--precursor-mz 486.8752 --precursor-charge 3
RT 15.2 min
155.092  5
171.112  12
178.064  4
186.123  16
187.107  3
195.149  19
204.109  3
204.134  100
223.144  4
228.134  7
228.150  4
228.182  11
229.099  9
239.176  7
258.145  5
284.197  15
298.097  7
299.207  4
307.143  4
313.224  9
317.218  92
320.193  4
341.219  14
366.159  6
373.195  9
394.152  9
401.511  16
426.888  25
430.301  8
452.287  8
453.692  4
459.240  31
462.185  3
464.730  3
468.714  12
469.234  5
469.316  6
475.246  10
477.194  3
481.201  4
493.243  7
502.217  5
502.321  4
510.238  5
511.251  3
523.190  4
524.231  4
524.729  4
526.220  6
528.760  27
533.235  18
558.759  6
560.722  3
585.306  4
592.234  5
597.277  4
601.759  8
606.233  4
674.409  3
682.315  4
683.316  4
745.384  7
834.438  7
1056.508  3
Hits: {"C[Pyro-carbamidomethyl]LHEERDQC[Carbamidomethyl]TK": "about even, 40%", "something else": "about even, 60%"}
Ion assignments: {"229.099": "a2", "366.159": "a3", "394.152": "b3", "401.511": "y9 3+", "462.185": "b7 2+", "468.714": "y7 2+", "481.201": "parent-NH3 3+", "523.190": "b4", "524.231": "y8-H2O 2+", "524.729": "y8-NH3 2+", "526.220": "b8 2+", "533.235": "y8 2+", "601.759": "y9 2+", "606.233": "b9 2+"}

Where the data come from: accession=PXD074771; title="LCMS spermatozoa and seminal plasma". Species sampled: Equus caballus. The sample: material: seminal plasma. Cleaved with trypsin. MS/MS on Q Exactive HF, fragmentation by HCD.